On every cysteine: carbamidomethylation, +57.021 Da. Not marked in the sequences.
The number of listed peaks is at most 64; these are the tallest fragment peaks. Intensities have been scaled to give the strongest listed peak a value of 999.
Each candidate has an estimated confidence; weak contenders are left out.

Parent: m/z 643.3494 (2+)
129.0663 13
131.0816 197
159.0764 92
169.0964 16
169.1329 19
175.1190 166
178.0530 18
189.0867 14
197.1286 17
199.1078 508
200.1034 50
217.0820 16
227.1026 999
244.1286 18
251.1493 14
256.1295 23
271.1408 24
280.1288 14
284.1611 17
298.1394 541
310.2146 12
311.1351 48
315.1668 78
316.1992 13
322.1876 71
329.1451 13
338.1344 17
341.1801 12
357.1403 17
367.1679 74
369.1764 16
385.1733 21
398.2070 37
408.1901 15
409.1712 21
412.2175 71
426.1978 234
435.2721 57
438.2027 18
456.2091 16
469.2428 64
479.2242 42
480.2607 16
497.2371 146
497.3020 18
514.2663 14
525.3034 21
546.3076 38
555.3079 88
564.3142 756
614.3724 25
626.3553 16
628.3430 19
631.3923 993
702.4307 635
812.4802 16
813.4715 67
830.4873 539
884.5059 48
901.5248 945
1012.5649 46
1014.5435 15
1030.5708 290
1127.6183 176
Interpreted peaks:
- 175.12: y1
- 322.19: y2
- 435.27: y3
- 631.39: y5
- 702.43: y6
- 830.49: y7
- 901.52: y8
- 1030.57: y9
- 1127.62: y10
- 564.31: y10^2
- 159.08: b2
- 256.13: b3
- 385.17: b4
- 456.21: b5
- 614.37: y5-NH3
- 884.51: y8-NH3
- 1012.56: y9-H2O
- 555.31: y10-H2O^2
- 438.20: b5-H2O
- 131.08: a2
- 169.10: int. AP
- 169.13: int. PV-CO
- 197.13: int. PV
- 199.11: int. PE-CO
- 200.10: int. AQ
- 227.10: int. PE
- 271.14: int. AQA
- 280.13: int. APE-H2O
- 298.14: int. APE
- 310.21: int. PVL
- 311.14: int. EAQ-H2O
- 329.15: int. EAQ
- 369.18: int. APEA
- 426.20: int. PEAQ
- 497.24: int. PEAQA
Peptide call: SAPEAQAPVLFR, probability 99%
Monoisotopic mass: 1284.6826 Da | Precursor mass error: +1.3 ppm | Share of listed intensity explained: 91% | Bonds covered: 9 of 11 | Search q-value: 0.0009 | Order not fixed by the main ion series: S1-A2, P8-V9

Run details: Cleavage enzyme: trypsin. Spectra were acquired on Q Exactive Plus.